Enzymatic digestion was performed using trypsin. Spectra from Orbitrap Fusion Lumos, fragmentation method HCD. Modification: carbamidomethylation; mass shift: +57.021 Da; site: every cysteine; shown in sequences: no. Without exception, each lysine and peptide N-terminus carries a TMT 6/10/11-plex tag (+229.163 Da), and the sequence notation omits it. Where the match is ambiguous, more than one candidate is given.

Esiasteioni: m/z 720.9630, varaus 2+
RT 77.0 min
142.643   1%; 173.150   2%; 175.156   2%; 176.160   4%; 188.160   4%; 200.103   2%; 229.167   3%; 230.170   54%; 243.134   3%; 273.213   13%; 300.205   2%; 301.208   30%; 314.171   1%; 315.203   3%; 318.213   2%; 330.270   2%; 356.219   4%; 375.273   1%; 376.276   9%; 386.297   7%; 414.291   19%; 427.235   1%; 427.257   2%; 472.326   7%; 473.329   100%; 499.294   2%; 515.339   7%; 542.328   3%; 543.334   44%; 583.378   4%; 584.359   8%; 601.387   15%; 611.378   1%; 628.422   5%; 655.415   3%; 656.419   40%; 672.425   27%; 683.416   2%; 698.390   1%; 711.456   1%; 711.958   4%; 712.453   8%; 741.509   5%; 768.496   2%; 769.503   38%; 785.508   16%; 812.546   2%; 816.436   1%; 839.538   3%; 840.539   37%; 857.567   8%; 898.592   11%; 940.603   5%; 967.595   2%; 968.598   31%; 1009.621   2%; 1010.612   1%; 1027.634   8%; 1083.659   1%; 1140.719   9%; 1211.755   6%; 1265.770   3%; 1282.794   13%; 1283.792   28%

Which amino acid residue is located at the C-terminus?
Lysine, written K.

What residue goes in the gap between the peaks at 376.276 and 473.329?
The residue mass of proline (P) is 97.053, which matches the gap of 97.053.

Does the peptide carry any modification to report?
None.

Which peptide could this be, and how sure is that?
ALELLAQPK
Posterior probability: 0.99
Next best: n/a

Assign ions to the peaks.
internal-AQ at 200.10 | intact tag at 230.17 | internal-LE at 243.13 | a1 at 273.21 | b1 at 301.21 | internal-LEL at 356.22 | y1 at 376.28 | a2 at 386.30 | b2 at 414.29 | internal-ELLA at 427.26 | y2 at 473.33 | a3 at 515.34 | b3 at 543.33 | y3-H2O at 583.38 | y3-NH3 at 584.36 | y3 at 601.39 | a4 at 628.42 | b4 at 656.42 | y4 at 672.43 | p-H2O++ at 711.96 | p-NH3++ at 712.45 | a5 at 741.51 | b5 at 769.50 | y5 at 785.51 | a6 at 812.55 | b6 at 840.54 | y6 at 898.59 | a7 at 940.60 | b7 at 968.60 | y7-H2O at 1009.62 | y7-NH3 at 1010.61 | y7 at 1027.63 | y8 at 1140.72